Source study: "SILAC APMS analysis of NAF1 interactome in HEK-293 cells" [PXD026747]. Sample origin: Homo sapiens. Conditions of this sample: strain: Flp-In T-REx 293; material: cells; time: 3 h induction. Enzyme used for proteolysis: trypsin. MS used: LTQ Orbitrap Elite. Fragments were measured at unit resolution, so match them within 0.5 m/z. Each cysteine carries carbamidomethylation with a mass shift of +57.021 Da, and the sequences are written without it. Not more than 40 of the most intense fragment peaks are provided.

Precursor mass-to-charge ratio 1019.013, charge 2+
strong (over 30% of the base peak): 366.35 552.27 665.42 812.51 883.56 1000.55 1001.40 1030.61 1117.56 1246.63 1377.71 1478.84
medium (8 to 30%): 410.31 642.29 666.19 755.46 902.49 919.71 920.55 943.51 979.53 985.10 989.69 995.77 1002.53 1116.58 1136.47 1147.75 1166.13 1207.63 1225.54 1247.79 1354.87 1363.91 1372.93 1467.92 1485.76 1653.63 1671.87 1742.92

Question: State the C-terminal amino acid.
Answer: R, that is, arginine.

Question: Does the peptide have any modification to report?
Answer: Yes, the peptide bears a heavy SILAC label on R19.

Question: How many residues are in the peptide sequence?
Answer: 19 residues in total.

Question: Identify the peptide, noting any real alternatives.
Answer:
* LSASSLTMESFAFLWAGGR[Label:13C(6)] (very strong, 99%)

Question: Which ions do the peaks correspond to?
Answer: y4 at 366.35 | y5 +W at 552.27 | y6 +L at 665.42 | y7 +F at 812.51 | y8 +A at 883.56 | y9 +F at 1030.61 | y10 +S at 1117.56 | y11 +E at 1246.63 | y12 +M at 1377.71 | y13 +T at 1478.84 | b12 at 1225.54 | b14 +FL at 1485.76 | b15 +W at 1671.87 | b16 +A at 1742.92 | b7-H2O at 642.29 | b9-H2O at 902.49 | b12-H2O at 1207.63 | a10 at 979.53 | y11 isotope at 1247.79

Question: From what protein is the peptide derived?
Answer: Heterogeneous nuclear ribonucleoprotein U (HNRNPU, Q00839), residues 306 to 324.